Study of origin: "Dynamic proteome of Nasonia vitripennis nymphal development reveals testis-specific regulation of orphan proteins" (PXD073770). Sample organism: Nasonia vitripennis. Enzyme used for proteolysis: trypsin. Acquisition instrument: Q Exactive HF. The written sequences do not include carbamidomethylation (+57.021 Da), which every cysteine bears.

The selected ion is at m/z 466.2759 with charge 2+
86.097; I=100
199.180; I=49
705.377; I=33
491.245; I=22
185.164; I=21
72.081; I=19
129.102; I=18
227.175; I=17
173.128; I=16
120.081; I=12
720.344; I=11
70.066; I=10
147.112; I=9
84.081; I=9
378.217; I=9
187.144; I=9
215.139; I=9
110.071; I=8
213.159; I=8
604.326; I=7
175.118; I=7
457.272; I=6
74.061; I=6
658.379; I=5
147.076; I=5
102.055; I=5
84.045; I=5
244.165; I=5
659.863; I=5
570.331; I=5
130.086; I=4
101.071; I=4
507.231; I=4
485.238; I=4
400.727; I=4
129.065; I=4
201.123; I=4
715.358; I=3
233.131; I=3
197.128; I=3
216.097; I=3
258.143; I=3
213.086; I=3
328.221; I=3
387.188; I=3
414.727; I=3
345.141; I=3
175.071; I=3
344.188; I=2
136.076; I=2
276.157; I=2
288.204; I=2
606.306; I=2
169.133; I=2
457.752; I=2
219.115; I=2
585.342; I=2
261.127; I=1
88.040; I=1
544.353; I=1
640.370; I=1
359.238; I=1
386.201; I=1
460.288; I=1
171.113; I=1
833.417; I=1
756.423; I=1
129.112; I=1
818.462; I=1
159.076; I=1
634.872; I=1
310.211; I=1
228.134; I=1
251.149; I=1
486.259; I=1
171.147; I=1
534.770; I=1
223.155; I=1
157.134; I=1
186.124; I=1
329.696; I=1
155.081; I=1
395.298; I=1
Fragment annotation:
147.11 → y1 +K
276.16 → y2 +E
491.25 → y4 +SQ
604.33 → y5 +I
705.38 → y6 +T
818.46 → y7 +L
227.18 → b2 +LL
328.22 → b3 +T
129.10 → y1-H2O
130.09 → y1-NH3
258.14 → y2-H2O
386.20 → y3-H2O
387.19 → y3-NH3
344.19 → y6-H2O^2
400.73 → y7-H2O^2
310.21 → b3-H2O
199.18 → a2
457.27 → prec-H2O^2
173.13 → internal IS-CO
187.14 → internal LT-CO
197.13 → internal LT-H2O
201.12 → internal IS
215.14 → internal LT
216.10 → internal SQ
345.14 → internal SQE
74.06 → T immonium
84.05 → E-H2O immonium
84.08 → K-NH3 immonium
86.10 → L/I immonium
101.07 → Q immonium
102.06 → E immonium
Peptide candidates:
1) LLTISQEK, almost certain, 99%
Modifications: none | Elemental formula: C41H74N10O14 | Monoisotopic mass: 930.5386 Da | Precursor mass error: -1.4 ppm | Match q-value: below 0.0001 | Measured neutral mass: 930.537 Da | Order taken from the database: S5-Q6